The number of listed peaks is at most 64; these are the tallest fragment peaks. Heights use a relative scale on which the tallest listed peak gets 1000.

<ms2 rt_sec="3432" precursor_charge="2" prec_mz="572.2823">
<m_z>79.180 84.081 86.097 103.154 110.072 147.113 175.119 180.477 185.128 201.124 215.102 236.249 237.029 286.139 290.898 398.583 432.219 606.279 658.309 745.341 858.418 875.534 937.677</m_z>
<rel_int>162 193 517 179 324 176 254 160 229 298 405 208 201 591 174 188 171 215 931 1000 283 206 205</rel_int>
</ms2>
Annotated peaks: 175.119 (y1 +R) | 432.219 (y4 +GEA) | 658.309 (y6 +PE) | 745.341 (y7 +S) | 858.418 (y8 +L) | 215.102 (b2 +VD) | 286.139 (b3 +A) | 185.128 (int(AL)) | 201.124 (int(LS)) | 86.097 (Imm-L/I)
Best match: VDALSPEGEAR [high]
Modifications: none
Chemical formula: C47H78N14O19
Calculated monoisotopic mass: 1142.5568 Da
Precursor mass error: -5.9 ppm
Intensity explained: 64%
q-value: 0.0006
Organism: Rattus norvegicus
Residues the ladder does not order: V1-D2, P6-E7, G8-A10

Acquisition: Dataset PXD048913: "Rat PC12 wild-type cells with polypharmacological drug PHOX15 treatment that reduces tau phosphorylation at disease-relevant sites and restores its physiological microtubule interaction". The sample material stems from Rattus norvegicus. The digesting enzyme was trypsin. The measurements were made on Q Exactive.